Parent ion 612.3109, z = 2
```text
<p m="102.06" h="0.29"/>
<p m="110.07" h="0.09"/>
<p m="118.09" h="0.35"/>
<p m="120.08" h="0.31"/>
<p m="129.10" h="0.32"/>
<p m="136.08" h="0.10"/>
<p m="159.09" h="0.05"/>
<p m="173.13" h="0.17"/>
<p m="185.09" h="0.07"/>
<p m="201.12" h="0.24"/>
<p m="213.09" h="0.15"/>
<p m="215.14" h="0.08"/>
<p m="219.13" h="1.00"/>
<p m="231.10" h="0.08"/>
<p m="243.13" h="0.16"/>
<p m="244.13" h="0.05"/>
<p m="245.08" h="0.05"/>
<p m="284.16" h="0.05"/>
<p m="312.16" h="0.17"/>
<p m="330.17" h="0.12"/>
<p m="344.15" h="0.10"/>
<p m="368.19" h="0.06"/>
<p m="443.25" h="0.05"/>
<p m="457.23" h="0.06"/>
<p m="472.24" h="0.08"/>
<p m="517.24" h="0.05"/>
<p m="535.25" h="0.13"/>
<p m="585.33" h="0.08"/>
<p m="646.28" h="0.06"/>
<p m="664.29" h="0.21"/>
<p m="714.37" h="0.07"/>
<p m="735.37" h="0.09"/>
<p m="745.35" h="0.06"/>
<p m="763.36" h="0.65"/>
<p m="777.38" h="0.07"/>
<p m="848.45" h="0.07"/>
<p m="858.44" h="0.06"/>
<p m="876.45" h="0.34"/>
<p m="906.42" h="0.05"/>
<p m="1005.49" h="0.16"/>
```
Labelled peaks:
m/z 219.13: y2
m/z 763.36: b7
m/z 118.09: y1
m/z 876.45: b8
m/z 120.08: F immonium
m/z 102.06: E immonium
m/z 201.12: y2-18
m/z 664.29: b6
m/z 243.13: internal LE
m/z 1005.49: b9
m/z 213.09: internal ET-18
m/z 535.25: b5
m/z 330.17: y3-18
m/z 344.15: internal DEV
m/z 735.37: a7
m/z 231.10: internal ET
m/z 472.24: internal KDEV
m/z 215.14: internal LE-28
m/z 848.45: a8
m/z 646.28: b6-18
m/z 745.35: b7-18
m/z 858.44: b8-18
m/z 457.23: internal DEVL
m/z 517.24: b5-18
m/z 245.08: internal DE
m/z 244.13: internal KD
m/z 443.25: y4-18
Best match: SGFKDEVLETV
Match probability: 0.99
Elemental formula: C54H86N12O20
Calculated mass: 1222.6081 Da
Error: -0.7 ppm
Share of listed intensity explained: 79%
Bonds covered: 6 of 10
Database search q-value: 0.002
Observed mass: 1222.607 Da
Order not shown by the fragments: S1-D5

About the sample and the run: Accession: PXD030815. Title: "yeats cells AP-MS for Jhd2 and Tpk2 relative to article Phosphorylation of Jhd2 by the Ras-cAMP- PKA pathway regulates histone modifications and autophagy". Material from Saccharomyces cerevisiae was analysed. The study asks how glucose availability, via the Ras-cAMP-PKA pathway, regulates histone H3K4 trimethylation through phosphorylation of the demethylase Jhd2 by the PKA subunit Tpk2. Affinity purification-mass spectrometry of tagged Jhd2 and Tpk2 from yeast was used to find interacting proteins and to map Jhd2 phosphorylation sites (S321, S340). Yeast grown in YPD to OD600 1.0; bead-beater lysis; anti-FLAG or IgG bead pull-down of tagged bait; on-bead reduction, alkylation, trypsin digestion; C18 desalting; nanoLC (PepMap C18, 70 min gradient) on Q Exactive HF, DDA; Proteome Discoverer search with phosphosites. Sample details: material: affinity-purified protein complexes from cell lysate; medium: YPD rich medium; time: grown to OD600 1.0; extract: anti-FLAG or IgG bead affinity purification, on-bead trypsin digest. Digestion: trypsin. Data were collected with HCD fragmentation on Q Exactive HF.